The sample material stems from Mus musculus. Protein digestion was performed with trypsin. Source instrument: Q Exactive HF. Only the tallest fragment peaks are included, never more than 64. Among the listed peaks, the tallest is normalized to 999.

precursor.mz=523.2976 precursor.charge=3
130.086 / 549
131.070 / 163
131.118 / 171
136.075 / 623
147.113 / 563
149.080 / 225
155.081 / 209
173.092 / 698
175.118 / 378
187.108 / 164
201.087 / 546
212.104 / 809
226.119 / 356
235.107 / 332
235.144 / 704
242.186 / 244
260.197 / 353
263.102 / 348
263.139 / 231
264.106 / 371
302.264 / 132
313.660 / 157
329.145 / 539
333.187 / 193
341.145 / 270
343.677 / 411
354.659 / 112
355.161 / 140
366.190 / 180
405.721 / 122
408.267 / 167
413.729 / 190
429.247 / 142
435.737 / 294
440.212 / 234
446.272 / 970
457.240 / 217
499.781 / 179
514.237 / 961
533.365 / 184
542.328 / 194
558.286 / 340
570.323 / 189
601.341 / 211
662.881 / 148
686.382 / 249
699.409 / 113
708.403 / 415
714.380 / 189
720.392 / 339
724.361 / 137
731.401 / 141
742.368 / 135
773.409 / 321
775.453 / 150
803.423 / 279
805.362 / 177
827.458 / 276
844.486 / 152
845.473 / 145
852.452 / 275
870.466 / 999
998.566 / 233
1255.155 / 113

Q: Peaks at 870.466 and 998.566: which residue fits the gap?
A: The peaks are 128.100 apart, matching lysine (K) with residue mass 128.095.

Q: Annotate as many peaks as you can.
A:
ion	m/z
y1 +K	147.113
y5	558.286
y6 +K	686.382
y7 +S	773.409
y8 +P	870.466
y8²⁺	435.737
y9 +K	998.566
y9²⁺	499.781
y12²⁺ +NVL	662.881
y13²⁺ +D	720.392
b4	457.240
b5 +L	570.323
y1-NH3	130.086
y8-H2O	852.452
b2-H2O	226.119
b3-NH3	341.145
b4-NH3	440.212
a4	429.247
a5	542.328
int(DNV)	329.145
int(PQE)	355.161

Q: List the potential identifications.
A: KDNVLKPSKGPQEK
ID confidence: firm

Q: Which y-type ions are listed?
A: y1, y5, y6, y7, y8, y9, y12 and y13.

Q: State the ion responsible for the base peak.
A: m/z: 870.466 | Ion: y8 | Description: the last 8 residues (PSKGPQEK), charge 1+